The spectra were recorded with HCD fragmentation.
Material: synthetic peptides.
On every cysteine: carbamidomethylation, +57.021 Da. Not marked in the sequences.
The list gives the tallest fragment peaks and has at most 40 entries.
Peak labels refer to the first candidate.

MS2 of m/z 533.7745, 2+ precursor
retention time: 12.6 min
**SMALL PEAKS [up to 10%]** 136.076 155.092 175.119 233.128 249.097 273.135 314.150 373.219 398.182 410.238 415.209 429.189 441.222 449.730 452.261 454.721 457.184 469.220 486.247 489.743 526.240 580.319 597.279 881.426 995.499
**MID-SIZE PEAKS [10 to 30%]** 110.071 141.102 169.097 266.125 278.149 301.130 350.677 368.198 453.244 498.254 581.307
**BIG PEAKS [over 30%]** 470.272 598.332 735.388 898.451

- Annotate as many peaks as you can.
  [(110.071, "imm H"), (136.076, "imm Y"), (141.102, "a2"), (169.097, "b2"), (175.119, "y1"), (266.125, "int(HQ)"), (273.135, "int(YH-28)"), (301.130, "int(YH)"), (314.150, "b3-18"), (368.198, "y6^2"), (373.219, "y3"), (398.182, "int(PYH)"), (429.189, "int(YHQ)"), (441.222, "a4"), (449.730, "y7^2"), (452.261, "y4-18"), (453.244, "y4-17"), (469.220, "b4"), (470.272, "y4"), (489.743, "y8-17^2"), (498.254, "y8^2"), (526.240, "int(PYHQ)"), (580.319, "y5-18"), (581.307, "y5-17"), (597.279, "b5"), (598.332, "y5"), (735.388, "y6"), (881.426, "y7-17"), (898.451, "y7"), (995.499, "y8")]

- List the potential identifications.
  1) APYHQPPTR, 99%

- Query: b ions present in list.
  b2, b4 and b5.